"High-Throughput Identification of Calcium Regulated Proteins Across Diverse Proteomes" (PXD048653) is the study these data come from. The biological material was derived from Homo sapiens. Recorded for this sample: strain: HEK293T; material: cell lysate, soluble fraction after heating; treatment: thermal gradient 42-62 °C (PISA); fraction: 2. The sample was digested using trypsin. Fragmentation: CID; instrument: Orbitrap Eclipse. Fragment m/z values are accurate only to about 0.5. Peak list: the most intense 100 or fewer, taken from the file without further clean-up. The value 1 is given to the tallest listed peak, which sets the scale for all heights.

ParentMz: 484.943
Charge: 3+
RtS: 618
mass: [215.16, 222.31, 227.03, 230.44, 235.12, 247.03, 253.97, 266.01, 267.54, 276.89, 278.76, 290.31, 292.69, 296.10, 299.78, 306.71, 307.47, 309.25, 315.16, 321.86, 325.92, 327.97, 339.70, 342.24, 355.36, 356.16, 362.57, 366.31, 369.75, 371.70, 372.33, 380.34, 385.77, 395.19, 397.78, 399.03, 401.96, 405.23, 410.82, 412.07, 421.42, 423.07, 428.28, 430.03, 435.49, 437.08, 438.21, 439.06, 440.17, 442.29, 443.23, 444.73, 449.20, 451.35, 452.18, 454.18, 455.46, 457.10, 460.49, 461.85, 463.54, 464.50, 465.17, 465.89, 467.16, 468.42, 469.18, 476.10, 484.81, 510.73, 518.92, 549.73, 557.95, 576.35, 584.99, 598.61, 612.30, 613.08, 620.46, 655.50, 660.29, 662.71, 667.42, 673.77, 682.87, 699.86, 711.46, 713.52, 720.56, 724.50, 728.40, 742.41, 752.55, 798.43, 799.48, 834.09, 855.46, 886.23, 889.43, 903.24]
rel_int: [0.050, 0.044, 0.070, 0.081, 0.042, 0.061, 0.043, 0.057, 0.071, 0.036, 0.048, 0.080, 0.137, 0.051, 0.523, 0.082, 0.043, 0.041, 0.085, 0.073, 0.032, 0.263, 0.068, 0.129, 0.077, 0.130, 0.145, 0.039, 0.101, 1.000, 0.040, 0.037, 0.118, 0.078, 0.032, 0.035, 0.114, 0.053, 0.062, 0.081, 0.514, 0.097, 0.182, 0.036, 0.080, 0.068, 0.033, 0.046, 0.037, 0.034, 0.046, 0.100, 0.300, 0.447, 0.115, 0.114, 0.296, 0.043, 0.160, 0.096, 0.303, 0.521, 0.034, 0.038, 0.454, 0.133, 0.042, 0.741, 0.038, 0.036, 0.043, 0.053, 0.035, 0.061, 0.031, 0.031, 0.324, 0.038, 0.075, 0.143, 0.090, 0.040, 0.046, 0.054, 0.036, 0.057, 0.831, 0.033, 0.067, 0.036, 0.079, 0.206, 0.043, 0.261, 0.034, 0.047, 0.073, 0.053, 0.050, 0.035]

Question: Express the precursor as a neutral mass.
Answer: First m/z − 1.00728, then × 3: 1451.807 Da.

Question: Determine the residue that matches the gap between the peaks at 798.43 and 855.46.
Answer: The observed gap, 57.03, agrees with the residue mass of glycine (G), 57.02.

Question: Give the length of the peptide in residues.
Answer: It has 10 residues.

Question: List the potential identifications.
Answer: {"VNREIVSGM[Oxidation]K[TMTpro]": "99%"}

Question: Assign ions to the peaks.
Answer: y2++ (299.78); b5++ (306.71); a3+ (342.24); b6++ (356.16); y4++ (371.70); y5++ (421.42); b8++ (428.28); y1+ (451.35); y1+ iso1 (452.18); b5+ (612.30); y3+ (655.50); b6+ (711.46); y4+ (742.41); b7+ (798.43); b7+ iso1 (799.48); b8+ (855.46)

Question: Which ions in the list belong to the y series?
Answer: y1, y2, y3, y4 and y5.

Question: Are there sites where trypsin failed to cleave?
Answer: 1, namely after R3.

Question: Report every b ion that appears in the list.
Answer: b5, b6, b7 and b8.

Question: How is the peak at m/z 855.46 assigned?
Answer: m/z 855.46 = b8+; the first 8 residues (VNREIVSG), charge 1+.